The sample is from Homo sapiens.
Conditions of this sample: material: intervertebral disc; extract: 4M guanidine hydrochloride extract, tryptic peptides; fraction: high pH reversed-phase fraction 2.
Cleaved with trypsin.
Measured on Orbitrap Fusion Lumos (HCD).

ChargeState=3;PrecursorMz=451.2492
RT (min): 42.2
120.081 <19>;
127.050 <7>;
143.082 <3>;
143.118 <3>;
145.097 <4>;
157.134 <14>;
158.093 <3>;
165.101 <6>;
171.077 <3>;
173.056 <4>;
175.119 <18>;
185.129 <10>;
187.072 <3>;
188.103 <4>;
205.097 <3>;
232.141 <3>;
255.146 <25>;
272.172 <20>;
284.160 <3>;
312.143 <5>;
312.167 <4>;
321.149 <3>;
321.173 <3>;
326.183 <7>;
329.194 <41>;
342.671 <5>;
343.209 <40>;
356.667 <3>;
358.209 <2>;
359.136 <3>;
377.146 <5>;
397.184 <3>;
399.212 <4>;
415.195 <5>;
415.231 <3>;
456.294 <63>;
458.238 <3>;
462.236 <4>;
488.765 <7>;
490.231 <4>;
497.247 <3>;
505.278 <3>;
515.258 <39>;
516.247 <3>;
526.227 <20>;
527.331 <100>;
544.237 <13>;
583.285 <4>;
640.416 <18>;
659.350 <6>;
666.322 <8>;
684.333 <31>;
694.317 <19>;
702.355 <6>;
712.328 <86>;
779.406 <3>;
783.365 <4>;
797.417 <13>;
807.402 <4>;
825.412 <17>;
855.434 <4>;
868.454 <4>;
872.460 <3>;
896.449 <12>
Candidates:
1. EEREPAIALAPR - 99%
Elemental formula: C58H98N18O19 | Monoisotopic mass: 1350.7256 Da | Mass error: +0.2 ppm | Explained intensity: 70% | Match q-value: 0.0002 | Protein's organism: Homo sapiens
Fragment ions:
157.134  AI-28 internal
158.093  y_1-17
175.119  y_1
185.129  AI internal
255.146  y_2-17
272.172  y_2
312.143  b_5-18^2
321.149  b_5^2
326.183  y_3-17
343.209  y_3
356.667  b_6^2
397.184  b_3-18
415.195  b_3
456.294  y_4
526.227  b_4-18
527.331  y_5
544.237  b_4
640.416  y_6
684.333  a_6
694.317  b_6-18
712.328  b_6
797.417  a_7
807.402  b_7-18
825.412  b_7
868.454  a_8
896.449  b_8